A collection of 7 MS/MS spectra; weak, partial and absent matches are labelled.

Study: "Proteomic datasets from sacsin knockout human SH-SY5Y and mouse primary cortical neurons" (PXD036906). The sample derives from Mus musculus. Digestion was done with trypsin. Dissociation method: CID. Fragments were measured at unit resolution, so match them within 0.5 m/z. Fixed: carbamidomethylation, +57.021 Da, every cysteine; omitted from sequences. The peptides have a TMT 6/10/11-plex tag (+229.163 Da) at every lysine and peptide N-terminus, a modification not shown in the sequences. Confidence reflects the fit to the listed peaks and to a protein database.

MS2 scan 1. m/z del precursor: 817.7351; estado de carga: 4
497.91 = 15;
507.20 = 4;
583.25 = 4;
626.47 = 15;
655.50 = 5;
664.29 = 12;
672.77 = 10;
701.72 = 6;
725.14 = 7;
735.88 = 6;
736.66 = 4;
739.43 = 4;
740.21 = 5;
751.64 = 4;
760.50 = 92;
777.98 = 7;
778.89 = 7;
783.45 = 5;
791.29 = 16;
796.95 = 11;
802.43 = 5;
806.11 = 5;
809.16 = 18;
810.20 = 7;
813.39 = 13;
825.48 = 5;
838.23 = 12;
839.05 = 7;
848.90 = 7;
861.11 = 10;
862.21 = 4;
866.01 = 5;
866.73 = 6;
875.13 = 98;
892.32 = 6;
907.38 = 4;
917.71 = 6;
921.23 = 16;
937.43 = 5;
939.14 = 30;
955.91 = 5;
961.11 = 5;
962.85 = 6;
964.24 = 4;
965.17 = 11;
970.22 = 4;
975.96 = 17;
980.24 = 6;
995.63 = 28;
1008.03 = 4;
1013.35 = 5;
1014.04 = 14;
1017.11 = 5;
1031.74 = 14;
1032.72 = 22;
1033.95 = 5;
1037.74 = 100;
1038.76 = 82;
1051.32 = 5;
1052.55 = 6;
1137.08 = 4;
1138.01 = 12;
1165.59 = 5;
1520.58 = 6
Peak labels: 497.91 [y5²⁺], 655.50 [y8²⁺ +SVE], 760.50 [y10²⁺ +PI], 939.14 [y11²⁺ +K], 626.47 [y11³⁺], 995.63 [y12²⁺ +L], 664.29 [y12³⁺], 921.23 [y19³⁺], 975.96 [y20³⁺ +Y], 507.20 [b2 +NY], 838.23 [b5 +SMI], 937.43 [b6 +V], 1165.59 [b8 +NN], 875.13 [b11²⁺ +LLK], 980.24 [b13²⁺ +PI], 1138.01 [b16²⁺ +SVE], 965.17 [b20³⁺], 813.39 [p-H2O⁴⁺], 839.05 [b5 iso1]
Candidate: NYSMIVNNLLKPISVESSSKK (near certain, 99%)
Mass error: +0.9 ppm | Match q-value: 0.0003

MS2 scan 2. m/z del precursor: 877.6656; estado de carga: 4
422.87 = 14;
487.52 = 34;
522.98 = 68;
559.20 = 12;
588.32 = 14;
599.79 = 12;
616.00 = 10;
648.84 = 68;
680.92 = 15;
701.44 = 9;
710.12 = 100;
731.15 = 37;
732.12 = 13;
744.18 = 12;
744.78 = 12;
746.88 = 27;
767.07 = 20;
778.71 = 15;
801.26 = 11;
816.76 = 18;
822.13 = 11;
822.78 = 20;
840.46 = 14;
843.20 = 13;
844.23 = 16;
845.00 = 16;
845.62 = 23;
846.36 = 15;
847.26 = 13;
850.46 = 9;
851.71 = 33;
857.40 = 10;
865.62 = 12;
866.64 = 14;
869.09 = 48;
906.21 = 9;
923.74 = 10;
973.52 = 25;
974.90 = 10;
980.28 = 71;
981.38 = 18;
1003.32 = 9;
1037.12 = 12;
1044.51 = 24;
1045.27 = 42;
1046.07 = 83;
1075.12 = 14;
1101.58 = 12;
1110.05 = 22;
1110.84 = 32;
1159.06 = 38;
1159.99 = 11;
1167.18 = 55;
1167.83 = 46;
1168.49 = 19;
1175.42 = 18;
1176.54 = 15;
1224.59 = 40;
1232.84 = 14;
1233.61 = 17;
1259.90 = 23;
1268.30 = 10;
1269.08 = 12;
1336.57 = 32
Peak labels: 865.62 [y14²⁺], 980.28 [y16²⁺ +ND], 1110.05 [y18²⁺ +EM], 1167.18 [y19²⁺ +N], 1232.84 [y20²⁺ +M], 822.13 [y20³⁺], 1268.30 [y21²⁺ +A], 559.20 [b3 +ETV], 731.15 [b5 +GD], 844.23 [b6 +L], 973.52 [b7 +E], 1044.51 [b8 +A], 1175.42 [b9 +M], 1075.12 [b17²⁺], 1045.27 [y8 or y17²⁺], 732.12 [b5 iso1], 1176.54 [b9 iso1]
Candidate: ETVGDLEAMNEMNDELQENARETELELR (very likely, 90%)
Mass error: -0.3 ppm | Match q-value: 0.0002

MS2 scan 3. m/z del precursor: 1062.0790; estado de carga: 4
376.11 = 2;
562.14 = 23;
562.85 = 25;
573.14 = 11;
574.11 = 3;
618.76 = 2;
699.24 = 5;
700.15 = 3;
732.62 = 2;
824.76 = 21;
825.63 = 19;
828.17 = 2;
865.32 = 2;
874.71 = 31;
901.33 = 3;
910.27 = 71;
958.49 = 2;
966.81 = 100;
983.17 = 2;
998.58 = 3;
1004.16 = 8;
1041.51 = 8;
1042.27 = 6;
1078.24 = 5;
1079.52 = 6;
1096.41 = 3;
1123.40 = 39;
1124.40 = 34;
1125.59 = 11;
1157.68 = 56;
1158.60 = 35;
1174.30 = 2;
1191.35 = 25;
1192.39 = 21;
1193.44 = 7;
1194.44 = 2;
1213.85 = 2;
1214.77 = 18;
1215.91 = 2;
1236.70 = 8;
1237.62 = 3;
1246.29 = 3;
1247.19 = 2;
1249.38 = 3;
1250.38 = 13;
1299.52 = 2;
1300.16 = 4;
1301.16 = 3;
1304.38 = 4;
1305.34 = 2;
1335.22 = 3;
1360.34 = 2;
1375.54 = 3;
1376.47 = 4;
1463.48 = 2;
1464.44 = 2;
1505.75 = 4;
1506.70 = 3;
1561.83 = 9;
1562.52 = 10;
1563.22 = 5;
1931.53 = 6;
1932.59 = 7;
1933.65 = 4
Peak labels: 376.11 [y1 +K], 699.24 [y4 +PLL], 1123.40 [y8], 562.14 [y8²⁺], 1236.70 [y9 +L], 1157.68 [y18²⁺], 1299.52 [y21²⁺ +VAI], 573.14 [b3 +DEV], 1096.41 [b8], 824.76 [b13²⁺], 874.71 [b14²⁺ +V], 910.27 [b15²⁺ +A], 966.81 [b16²⁺ +I], 1079.52 [b8-NH3], 1375.54 [b23-H2O²⁺], 1561.83 [b26²⁺ or y12-NH3], 574.11 [b3 iso1], 700.15 [y4 iso1], 1124.40 [y8 iso1], 1237.62 [y9 iso1]
Candidate: DEVPQGQLGFYNAVAIPCYTTLTQILPPTEPLLK (very likely, 90%)
Mass error: +0.5 ppm | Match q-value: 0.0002

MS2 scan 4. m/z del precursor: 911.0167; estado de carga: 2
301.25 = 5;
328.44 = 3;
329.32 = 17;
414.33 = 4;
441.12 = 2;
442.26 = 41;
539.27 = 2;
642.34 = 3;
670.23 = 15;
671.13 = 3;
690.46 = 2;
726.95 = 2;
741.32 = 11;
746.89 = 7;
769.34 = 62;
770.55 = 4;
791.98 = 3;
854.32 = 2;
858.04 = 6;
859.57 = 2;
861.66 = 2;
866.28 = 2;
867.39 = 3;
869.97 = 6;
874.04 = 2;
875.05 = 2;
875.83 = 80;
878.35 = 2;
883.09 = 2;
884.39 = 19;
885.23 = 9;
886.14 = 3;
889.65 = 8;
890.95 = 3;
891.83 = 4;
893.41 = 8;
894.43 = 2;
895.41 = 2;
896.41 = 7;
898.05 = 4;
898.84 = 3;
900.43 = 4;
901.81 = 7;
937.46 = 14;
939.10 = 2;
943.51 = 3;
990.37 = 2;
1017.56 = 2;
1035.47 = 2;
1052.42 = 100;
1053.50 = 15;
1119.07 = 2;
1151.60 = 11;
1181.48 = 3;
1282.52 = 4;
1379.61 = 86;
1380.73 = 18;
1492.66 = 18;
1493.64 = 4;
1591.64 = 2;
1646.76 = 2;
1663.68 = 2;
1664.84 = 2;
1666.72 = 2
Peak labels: 884.39 [y10], 1052.42 [y12 +PA], 1151.60 [y13 +V], 1282.52 [y14 +M], 1379.61 [y15 +P], 1492.66 [y16 +L], 746.89 [y16²⁺], 329.32 [b1 +V], 442.26 [b2 +L], 539.27 [b3 +P], 670.23 [b4 +M], 769.34 [b5 +V], 937.46 [b7 +PA], 1646.76 [b16], 441.12 [y5-H2O], 867.39 [y10-NH3], 1035.47 [y12-NH3], 301.25 [a1], 414.33 [a2], 642.34 [a4], 741.32 [a5], 671.13 [b4 iso1], 885.23 [y10 iso1], 1053.50 [y12 iso1], 1380.73 [y15 iso1], 1493.64 [y16 iso1]
Candidate: VLPMVPAPPGSSAAAAR (near certain, 99%)
Mass error: +0.4 ppm | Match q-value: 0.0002

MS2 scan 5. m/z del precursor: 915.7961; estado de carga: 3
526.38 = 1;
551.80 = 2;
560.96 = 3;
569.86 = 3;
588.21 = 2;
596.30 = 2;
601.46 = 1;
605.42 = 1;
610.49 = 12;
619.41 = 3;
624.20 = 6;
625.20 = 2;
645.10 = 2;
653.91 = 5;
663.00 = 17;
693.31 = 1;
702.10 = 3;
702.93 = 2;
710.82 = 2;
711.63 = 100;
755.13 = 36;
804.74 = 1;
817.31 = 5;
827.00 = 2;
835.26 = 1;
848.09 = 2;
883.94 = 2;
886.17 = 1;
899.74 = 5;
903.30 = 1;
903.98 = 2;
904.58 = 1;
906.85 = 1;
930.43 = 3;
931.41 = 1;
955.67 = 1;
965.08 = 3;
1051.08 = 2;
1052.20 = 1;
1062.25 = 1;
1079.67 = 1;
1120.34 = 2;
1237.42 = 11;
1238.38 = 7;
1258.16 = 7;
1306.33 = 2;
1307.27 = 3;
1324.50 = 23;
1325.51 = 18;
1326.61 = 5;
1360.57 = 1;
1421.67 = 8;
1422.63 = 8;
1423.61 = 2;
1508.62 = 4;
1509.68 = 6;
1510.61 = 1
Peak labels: 588.21 [y5], 930.43 [y8 +ITQ], 663.00 [y12²⁺], 1421.67 [y13 +P], 1508.62 [y14 +S], 755.13 [y14²⁺], 848.09 [y16²⁺ +SV], 624.20 [b3 +SFC], 1237.42 [b10], 1324.50 [b11 +S], 965.08 [b17²⁺], 653.91 [y12-H2O²⁺], 711.63 [y13²⁺ or b12²⁺], 625.20 [b3 iso1], 931.41 [y8 iso1], 1238.38 [b10 iso1], 1325.51 [b11 iso1], 1422.63 [y13 iso1]
Candidate: SFCPGGTDSVSPPPSIITQENLGR (very likely, 90%)
Mass error: +0.8 ppm | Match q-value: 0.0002

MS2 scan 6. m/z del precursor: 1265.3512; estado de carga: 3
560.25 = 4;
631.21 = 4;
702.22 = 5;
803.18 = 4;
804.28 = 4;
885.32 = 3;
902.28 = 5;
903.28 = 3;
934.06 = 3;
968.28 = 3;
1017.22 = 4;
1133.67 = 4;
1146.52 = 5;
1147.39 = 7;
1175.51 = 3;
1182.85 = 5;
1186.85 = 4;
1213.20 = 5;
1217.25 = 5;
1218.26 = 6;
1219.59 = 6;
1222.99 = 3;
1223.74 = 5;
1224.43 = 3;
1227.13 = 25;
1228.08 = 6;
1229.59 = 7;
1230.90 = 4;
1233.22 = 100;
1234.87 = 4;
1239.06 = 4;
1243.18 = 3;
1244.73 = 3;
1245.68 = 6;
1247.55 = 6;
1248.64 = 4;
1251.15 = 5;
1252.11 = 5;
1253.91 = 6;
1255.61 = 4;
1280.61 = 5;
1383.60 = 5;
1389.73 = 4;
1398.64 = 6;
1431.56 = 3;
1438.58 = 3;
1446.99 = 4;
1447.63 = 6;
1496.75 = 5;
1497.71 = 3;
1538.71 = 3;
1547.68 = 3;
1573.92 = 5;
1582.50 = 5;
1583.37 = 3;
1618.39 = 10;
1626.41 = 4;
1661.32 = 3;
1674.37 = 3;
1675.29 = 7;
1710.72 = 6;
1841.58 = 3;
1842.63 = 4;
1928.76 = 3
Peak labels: 560.25 [y3 +LAK], 631.21 [y4 +A], 702.22 [y5 +A], 803.18 [y6 +T], 902.28 [y7 +V], 1239.06 [y21²⁺], 1547.68 [y28²⁺], 1674.37 [b30²⁺], 903.28 [y7 iso1]
Candidate: RLSNVSSSGSINLLES[+79.9663]PQLATLAEDVTAALAK (long shot, 25%); alternatively RLSNVSSSGS[+79.9663]INLLESPQLATLAEDVTAALAK (long shot, 15%); alternatively RLSNVSSS[+79.9663]GSINLLESPQLATLAEDVTAALAK (long shot, 15%); alternatively RLSNVSS[+79.9663]SGSINLLESPQLATLAEDVTAALAK (long shot, 10%); alternatively another sequence or form (long shot, 35%)

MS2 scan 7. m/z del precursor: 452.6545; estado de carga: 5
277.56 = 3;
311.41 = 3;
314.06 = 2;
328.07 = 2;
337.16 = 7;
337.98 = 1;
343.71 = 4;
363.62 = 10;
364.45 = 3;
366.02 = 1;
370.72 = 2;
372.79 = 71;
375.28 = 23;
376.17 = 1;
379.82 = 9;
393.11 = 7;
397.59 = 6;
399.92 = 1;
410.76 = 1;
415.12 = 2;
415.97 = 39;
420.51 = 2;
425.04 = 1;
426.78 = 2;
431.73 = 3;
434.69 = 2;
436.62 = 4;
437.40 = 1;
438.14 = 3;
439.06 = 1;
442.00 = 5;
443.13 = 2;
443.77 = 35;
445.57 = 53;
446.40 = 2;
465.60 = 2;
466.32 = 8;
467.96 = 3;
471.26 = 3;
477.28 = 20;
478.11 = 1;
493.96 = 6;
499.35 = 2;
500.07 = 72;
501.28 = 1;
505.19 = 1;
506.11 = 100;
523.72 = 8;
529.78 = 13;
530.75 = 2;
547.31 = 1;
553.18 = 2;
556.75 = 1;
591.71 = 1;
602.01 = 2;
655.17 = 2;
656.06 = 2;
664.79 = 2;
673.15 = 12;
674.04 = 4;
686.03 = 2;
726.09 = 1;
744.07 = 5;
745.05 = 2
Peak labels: 415.97 [y3²⁺ +PKK], 506.11 [y10³⁺], 529.78 [y11³⁺ +A], 673.15 [b5], 372.79 [b6²⁺ +A], 674.04 [b5 iso1]
Candidate: AEDGAAPSPSSETPKK (very likely, 90%)
Mass error: -0.1 ppm | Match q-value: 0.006